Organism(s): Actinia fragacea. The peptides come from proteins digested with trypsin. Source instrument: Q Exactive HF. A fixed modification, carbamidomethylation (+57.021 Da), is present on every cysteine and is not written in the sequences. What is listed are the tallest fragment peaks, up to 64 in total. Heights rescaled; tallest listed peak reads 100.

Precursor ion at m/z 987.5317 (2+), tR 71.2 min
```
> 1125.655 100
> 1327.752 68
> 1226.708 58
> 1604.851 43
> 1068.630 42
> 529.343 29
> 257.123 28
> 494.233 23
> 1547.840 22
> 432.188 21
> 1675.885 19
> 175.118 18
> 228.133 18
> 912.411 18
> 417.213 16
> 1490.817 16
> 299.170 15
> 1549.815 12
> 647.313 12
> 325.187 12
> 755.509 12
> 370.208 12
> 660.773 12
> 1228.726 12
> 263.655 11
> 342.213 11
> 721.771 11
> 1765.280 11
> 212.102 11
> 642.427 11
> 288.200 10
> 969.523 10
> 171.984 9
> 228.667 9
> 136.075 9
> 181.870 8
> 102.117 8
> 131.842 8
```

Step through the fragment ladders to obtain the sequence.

For the precursor at m/z 987.5317 in charge state 2+, the neutral mass is 1973.049 Da.

y series, reading in from the C-terminus, initial value water plus a proton (19.018):
y1 175.118: +156.100 = R
y2 288.200: +113.082 = L/I
y4 529.343: +241.143 = a gap (could be L/I + Q, in either order)
y5 642.427: +113.084 = L/I
y6 755.509: +113.082 = L/I
y? 1068.630: +313.121 = a gap of unknown composition
y? 1125.655: +57.025 = G
y? 1226.708: +101.053 = T
y? 1327.752: +101.044 = T
y? 1490.817: +163.065 = Y
y? 1547.840: +57.023 = G
y? 1604.851: +57.011 = G
y? 1675.885: +71.034 = A
From: last y ion; to: whole peptide (MH+); difference: 298.17 = a gap of unknown composition

For the b series, read from the N-terminus and start from a proton (1.007):
b? 228.133: +227.126 = a gap (could be A + R, or L/I + N, or Q + V, in either order)
b? 299.170: +71.037 = A
b? 370.208: +71.038 = A
b? 647.313: +277.105 = a gap (could be N + Y, in either order)

The steps fix {227.126}AAGGYTTG{313.121}LL{241.143}LR, where a mass stands for residues that they leave open. I and L are not distinguished.

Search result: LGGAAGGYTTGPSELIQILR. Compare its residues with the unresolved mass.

LGG weighs 227.127, for the gap of 227.126.
PSE weighs 313.127, for the gap of 313.121.
QI weighs 241.143, for the gap of 241.143.
Whole peptide: calculated 1973.058 Da, measured 1973.049.

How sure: 0.99
Peak identities: 136.075 -> immonium Y, 175.118 -> y1, 228.133 -> b3, 257.123 -> int. GGAA, 288.200 -> y2, 299.170 -> b4, 342.213 -> a5, 370.208 -> b5, 529.343 -> y4, 642.427 -> y5, 647.313 -> b8, 755.509 -> y6, 1068.630 -> y9, 1125.655 -> y10, 1226.708 -> y11, 1327.752 -> y12, 1490.817 -> y13, 1547.840 -> y14, 1604.851 -> y15, 1675.885 -> y16